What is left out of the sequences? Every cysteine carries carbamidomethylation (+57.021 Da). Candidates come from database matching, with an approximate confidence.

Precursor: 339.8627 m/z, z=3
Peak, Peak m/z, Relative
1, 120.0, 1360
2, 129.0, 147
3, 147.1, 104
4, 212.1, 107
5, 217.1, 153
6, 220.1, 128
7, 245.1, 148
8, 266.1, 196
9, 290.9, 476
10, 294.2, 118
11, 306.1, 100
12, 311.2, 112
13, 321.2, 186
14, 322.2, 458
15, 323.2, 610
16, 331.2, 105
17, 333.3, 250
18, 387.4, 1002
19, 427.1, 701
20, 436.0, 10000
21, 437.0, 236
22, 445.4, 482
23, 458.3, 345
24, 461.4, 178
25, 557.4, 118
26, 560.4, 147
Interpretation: FPNVVKGEK (very strong)
Mods: none
Molecular formula: C47H76N12O13
Monoisotopic mass: 1016.5655 Da
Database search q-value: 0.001
Protein: Tropomodulin-3 (Tmod3, Q9JHJ0)
Protein positions: 164-172
Taxon: Mus musculus
Residues whose order the peaks leave open: N3-V4, G7-K9
Assignments:
120.0 → F immonium
290.9 → y8 3+
333.3 → y3
387.4 → y7 2+
436.0 → y8 2+
458.3 → b4
461.4 → y4
557.4 → b5
560.4 → y5

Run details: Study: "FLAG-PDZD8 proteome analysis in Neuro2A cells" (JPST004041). The specimen is from Mus musculus. Sample conditions: strain: Neuro2A; material: cells; extract: anti-FLAG immunoprecipitate, SDS-PAGE. Proteins were cut into peptides with trypsin. MS/MS acquired on LTQ Orbitrap. Expect fragment mass errors of up to 0.5 m/z.